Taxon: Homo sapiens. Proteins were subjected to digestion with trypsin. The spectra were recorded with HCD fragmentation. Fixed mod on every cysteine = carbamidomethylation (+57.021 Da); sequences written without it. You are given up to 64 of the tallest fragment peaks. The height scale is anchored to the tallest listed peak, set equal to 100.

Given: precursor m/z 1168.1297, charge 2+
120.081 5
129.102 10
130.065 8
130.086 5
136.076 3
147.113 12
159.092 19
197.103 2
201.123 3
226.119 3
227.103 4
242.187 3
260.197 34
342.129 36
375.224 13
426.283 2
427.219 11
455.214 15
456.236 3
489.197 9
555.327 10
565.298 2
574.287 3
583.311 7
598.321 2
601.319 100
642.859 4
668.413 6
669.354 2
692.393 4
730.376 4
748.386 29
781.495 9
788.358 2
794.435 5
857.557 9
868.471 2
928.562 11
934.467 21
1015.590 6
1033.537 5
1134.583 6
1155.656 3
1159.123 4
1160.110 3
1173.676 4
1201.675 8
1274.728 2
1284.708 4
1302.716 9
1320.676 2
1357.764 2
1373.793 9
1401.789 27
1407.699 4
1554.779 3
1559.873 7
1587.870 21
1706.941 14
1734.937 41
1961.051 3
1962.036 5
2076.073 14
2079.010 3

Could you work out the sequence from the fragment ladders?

For precursor m/z 1168.1297 and charge 2+: neutral mass 2334.245 Da.

y fragments, read from the C-terminus, starting with one water and one proton (19.018):
y1 147.113: +128.095 = K
y2 260.197: +113.084 = L/I
y3 375.224: +115.027 = D
y5 601.319: +226.095 = a gap that fits E + P (order open)
y6 748.386: +147.067 = F
y7 934.467: +186.081 = W
y8 1033.537: +99.070 = V
y9 1134.583: +101.046 = T
y10 1320.676: +186.093 = W
y11 1407.699: +87.023 = S
Between the last y ion and the whole peptide (MH+): 927.55 = a gap that this step does not resolve

b-ion series, N-terminus onward, starting at 1.007 (a proton):
b ion 426.283: +425.276 = a gap that this step does not resolve
b ion 555.327: +129.044 = E
b ion 668.413: +113.086 = L/I
b ion 781.495: +113.082 = L/I
b ion 928.562: +147.067 = F
b ion 1015.590: +87.028 = S
b ion 1201.675: +186.085 = W
b ion 1302.716: +101.041 = T
b ion 1401.789: +99.073 = V
b ion 1587.870: +186.081 = W
b ion 1734.937: +147.067 = F
b ion 1961.051: +226.114 = a gap that fits E + P (order open)
b ion 2076.073: +115.022 = D
What is left from the last b ion to MH+ less water: 241.17 = a gap that fits K + L/I (order open)

Sequence with mass gaps: <425.276>ELLFSWTVWF<226.114>DLK. Read L as L or I.

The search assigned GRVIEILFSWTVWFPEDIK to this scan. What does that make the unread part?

The gap of 425.276 is GRVI, calculated 425.275.
The gap of 226.114 is PE, calculated 226.095.
The peptide's calculated mass is 2334.241 Da.

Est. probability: 99%
Peak assignments: y1 (147.113); y2 (260.197); y3 (375.224); y5 (601.319); y6 (748.386); y7 (934.467); y8 (1033.537); y9 (1134.583); y10 (1320.676); y11 (1407.699); b4 (426.283); b5 (555.327); b6 (668.413); b7 (781.495); b8 (928.562); b9 (1015.590); b10 (1201.675); b11 (1302.716); b12 (1401.789); b13 (1587.870); b13^2 (794.435); b14 (1734.937); b16 (1961.051); b17 (2076.073); y1-H2O (129.102); y1-NH3 (130.086); y2-H2O (242.187); y5-H2O (583.311); y6-H2O (730.376); b2-NH3 (197.103); b11-H2O (1284.708); b11-H2O^2 (642.859); b12-H2O^2 (692.393); a10 (1173.676); a11 (1274.728); a12 (1373.793); a13 (1559.873); a14 (1706.941); p-H2O^2 (1159.123); int TV (201.123); int PE (227.103); int PED (342.129); int PEDI (455.214); int FPED (489.197); imm F (120.081); imm W (159.092)